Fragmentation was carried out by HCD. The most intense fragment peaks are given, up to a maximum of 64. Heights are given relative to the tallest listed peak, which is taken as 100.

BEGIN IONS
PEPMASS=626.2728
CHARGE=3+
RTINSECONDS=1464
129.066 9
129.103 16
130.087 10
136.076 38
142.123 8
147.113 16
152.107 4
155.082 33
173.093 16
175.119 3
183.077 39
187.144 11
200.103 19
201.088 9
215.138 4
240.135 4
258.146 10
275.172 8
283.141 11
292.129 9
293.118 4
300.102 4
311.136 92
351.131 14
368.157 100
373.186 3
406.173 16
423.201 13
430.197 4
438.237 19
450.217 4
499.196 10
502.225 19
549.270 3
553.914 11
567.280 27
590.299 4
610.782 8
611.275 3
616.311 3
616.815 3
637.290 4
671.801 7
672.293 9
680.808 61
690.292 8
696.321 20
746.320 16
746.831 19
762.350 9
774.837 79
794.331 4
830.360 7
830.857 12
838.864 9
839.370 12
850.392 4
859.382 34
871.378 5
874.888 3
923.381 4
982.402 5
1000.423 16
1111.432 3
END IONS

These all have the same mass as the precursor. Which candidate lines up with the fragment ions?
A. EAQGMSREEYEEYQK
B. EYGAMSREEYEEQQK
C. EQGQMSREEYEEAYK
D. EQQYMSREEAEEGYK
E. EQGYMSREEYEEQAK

A. Totals of matched b and y ions: 13 for A, 3 for B, 1 for C, 3 for D and 1 for E.

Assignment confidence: high
Annotated peaks:
| m/z | ion |
|---|---|
| 129.103 | y1-H2O |
| 130.087 | y1-NH3 |
| 136.076 | immonium Y |
| 147.113 | y1 |
| 173.093 | a2 |
| 183.077 | b2-H2O |
| 200.103 | int AQ |
| 201.088 | b2 |
| 258.146 | y2-NH3 |
| 275.172 | y2 |
| 292.129 | int YQ |
| 311.136 | b3-H2O |
| 368.157 | b4-H2O |
| 373.186 | int SRE |
| 430.197 | y6++ |
| 438.237 | y3 |
| 499.196 | b5-H2O |
| 502.225 | int SREE |
| 549.270 | y4-H2O |
| 567.280 | y4 |
| 637.290 | y9++ |
| 671.801 | y10-H2O++ |
| 672.293 | y10-NH3++ |
| 680.808 | y10++ |
| 696.321 | y5 |
| 746.320 | y11++ |
| 774.837 | y12++ |
| 830.360 | y13-NH3++ |
| 830.857 | y13-NH3++ 13C |
| 838.864 | y13++ |
| 839.370 | y13++ 13C |
| 859.382 | y6 |
| 871.378 | b8-H2O |
| 1000.423 | b9-H2O |